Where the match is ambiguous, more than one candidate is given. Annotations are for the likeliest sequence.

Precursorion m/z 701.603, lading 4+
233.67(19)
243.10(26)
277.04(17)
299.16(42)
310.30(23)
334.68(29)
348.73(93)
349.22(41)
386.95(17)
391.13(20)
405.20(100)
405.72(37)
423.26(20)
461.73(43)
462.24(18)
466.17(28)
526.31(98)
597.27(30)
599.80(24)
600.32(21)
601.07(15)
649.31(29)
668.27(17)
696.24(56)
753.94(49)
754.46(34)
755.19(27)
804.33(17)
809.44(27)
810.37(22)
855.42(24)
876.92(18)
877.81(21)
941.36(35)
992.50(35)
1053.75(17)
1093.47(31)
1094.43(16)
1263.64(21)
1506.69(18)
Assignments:
310.30 y2
423.26 y3
855.42 y7
992.50 y8
1093.47 y9
1263.64 y11
1506.69 y14
753.94 y14 2+
876.92 y16 2+
941.36 y17 2+
466.17 b3
233.67 b3 2+
597.27 b4
299.16 b4 2+
696.24 b5
348.73 b5 2+
809.44 b6
461.73 b7 2+
526.31 b8 2+
599.80 b9 2+
405.20 b6 2+ or y3-H2O
649.31 y5-H2O or b10 2+
668.27 y12 2+ or a5
1094.43 y9 M+1
Candidates:
#1 RDH[Carbamidomethyl]MVLLEFVTAAGITHGMDELYK, 40%
#2 [Carbamidomethyl]-RDHMVLLEFVTAAGITHGMDELYK, 20%
#3 RD[Carbamidomethyl]HMVLLEFVTAAGITHGMDELYK, 10%
The doubt is over which residue is modified.
Measured neutral mass: 2802.383 Da

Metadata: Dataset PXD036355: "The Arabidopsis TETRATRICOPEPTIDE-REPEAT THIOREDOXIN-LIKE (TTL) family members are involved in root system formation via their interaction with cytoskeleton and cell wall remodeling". Material from Arabidopsis thaliana was analysed. Sample details: material: seedlings (2-week-old); extract: anti-GFP immunoprecipitate. The protease here was trypsin. Note that the instrument was Orbitrap Fusion. Fragment m/z values are accurate only to about 0.5.